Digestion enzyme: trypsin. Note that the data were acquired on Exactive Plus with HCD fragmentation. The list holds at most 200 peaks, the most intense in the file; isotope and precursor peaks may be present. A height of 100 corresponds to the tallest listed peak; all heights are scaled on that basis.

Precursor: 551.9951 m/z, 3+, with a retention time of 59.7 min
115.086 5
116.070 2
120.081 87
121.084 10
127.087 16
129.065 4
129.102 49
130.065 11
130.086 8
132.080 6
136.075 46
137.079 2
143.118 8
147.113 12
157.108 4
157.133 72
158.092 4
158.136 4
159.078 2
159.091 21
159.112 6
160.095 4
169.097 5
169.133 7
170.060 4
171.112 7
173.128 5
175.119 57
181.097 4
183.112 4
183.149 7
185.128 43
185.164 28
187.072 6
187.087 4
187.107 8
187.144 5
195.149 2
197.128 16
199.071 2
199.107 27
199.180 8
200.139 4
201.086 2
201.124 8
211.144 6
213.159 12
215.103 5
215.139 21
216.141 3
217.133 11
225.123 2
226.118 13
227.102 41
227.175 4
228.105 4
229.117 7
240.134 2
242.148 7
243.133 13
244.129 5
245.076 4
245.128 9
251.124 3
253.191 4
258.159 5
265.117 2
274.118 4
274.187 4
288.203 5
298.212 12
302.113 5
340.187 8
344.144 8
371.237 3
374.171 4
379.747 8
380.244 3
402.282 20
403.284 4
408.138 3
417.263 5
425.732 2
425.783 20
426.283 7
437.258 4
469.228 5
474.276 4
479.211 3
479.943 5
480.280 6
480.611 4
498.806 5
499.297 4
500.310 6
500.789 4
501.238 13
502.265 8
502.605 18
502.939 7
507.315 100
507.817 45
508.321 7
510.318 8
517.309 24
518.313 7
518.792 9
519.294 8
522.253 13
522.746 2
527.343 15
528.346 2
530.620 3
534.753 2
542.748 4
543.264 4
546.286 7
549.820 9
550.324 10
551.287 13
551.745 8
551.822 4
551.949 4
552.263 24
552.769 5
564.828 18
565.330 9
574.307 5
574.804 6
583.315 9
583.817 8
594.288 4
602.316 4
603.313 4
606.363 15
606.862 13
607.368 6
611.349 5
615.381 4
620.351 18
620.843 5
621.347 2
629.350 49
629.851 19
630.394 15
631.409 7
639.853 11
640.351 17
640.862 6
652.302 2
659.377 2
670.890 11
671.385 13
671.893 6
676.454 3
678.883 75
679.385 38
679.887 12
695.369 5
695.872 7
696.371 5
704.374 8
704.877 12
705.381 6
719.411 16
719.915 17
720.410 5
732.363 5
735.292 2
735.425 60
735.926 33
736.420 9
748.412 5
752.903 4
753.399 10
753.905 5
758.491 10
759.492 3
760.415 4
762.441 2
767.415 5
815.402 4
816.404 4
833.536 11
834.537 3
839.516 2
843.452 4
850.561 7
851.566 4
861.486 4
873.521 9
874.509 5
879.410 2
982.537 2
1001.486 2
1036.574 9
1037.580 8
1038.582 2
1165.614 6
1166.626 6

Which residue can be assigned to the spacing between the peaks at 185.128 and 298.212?
Difference 113.084, in line with leucine or isoleucine (L/I) (residue mass 113.084).

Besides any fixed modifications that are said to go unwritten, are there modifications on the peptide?
Negative.

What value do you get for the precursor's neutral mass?
(m/z − 1.00728) × 3 = 1652.963 Da.

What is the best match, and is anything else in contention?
{"AIIVEDYPLLPVRR": "almost certain"}

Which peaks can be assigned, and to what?
ion	m/z
y1 +R	175.119
y4 +PVR	527.343
y7 +PLL	850.561
y7++	425.783
y8++ +Y	507.315
y9++ +D	564.828
y10++ +E	629.350
y11++ +V	678.883
y12++ +I	735.425
b2 +AI	185.128
b3 +I	298.212
y1-H2O	157.108
y1-NH3	158.092
y4-NH3	510.318
y7-NH3	833.536
y8-NH3++	498.806
y10-H2O++	620.351
a2	157.133
internal-VED	344.144
internal-EDY	408.138
internal-PLLPVR	676.454
imm. Y	136.075
imm. Y isotope	137.079
a2 isotope	158.136
y7++ isotope	426.283
y8++ isotope	507.817
y8++ 2nd isotope	508.321
y4 isotope	528.346
y9++ isotope	565.330
y10++ isotope	629.851
y11++ isotope	679.385
y11++ 2nd isotope	679.887
y12++ isotope	735.926
y7-NH3 isotope	834.537
y7 isotope	851.566